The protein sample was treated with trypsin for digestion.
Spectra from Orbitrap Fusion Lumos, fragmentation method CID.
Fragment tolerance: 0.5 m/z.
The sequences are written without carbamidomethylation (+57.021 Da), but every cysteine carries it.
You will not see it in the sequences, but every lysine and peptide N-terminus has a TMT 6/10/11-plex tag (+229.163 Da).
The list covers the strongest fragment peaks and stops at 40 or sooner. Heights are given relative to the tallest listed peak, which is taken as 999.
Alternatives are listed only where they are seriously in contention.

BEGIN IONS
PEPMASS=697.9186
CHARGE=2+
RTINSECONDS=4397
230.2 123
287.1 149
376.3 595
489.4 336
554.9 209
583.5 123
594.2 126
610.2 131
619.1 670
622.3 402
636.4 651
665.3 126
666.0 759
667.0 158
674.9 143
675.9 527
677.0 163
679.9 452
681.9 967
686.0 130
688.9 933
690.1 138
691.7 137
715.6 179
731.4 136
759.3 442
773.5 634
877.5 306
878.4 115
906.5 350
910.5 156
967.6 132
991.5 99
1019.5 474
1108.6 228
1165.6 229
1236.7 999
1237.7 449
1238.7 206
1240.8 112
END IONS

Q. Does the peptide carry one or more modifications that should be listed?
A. Nope.

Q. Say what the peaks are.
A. y(1) +K = 376.3, y(2) +I = 489.4, y(3) +F = 636.4, y(4) +H = 773.5, y(5) +H = 910.5, y(7) +PT = 1108.6, y(7)^2 = 554.9, b(1) +G = 287.1, b(4) +PTH = 622.3, b(5) +H = 759.3, b(6) +F = 906.5, b(7) +I = 1019.5, a(5) = 731.4, a(7) = 991.5, prec-18^2 = 688.9

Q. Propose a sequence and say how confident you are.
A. GPTHHFIK, 99%

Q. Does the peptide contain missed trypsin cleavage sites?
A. None present.

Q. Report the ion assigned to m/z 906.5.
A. Assignment for m/z 906.5: b(6), i.e. the first 6 residues (GPTHHF), charge 1+.

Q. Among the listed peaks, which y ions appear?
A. y1, y2, y3, y4, y5 and y7.

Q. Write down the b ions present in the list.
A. b1, b4, b5, b6 and b7.